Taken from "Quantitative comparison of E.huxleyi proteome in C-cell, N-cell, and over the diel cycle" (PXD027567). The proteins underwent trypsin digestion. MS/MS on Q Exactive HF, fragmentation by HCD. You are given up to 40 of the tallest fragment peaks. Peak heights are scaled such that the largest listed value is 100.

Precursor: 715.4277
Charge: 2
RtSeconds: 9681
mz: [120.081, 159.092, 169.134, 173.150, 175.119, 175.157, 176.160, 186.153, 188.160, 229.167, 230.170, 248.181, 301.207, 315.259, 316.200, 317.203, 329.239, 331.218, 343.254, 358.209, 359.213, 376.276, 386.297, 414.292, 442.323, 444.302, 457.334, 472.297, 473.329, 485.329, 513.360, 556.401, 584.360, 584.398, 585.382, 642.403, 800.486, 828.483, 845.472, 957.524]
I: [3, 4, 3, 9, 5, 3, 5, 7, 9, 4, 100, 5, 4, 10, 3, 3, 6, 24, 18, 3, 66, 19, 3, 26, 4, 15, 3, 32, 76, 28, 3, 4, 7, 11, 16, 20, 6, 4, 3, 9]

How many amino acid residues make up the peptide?
8 residues.

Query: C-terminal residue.
That is lysine (K).

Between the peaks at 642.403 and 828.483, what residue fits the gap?
The gap amounts to 186.080; the matching residue is tryptophan (W) at residue mass 186.079.

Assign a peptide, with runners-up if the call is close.
(+229.16)-EILGWEPK(+229.16)
How sure: 99%

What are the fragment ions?
imm(W) = 159.092, intact tag = 230.170, a1 = 331.218, b1 = 359.213, y1 = 376.276, a2 = 444.302, b2 = 472.297, y2 = 473.329, y3-H2O = 584.360, b3 = 585.382, b4 = 642.403, a5 = 800.486, b5 = 828.483, y5 = 845.472, b6 = 957.524

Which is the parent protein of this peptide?
UDP-glucuronate decarboxylase (EHUX00137_LOCUS19323, R1E5N3), residues 295 to 302 (other genes whose proteins hold it: 1).

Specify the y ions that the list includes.
y1, y2 and y5.

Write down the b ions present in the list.
b1, b2, b3, b4, b5 and b6.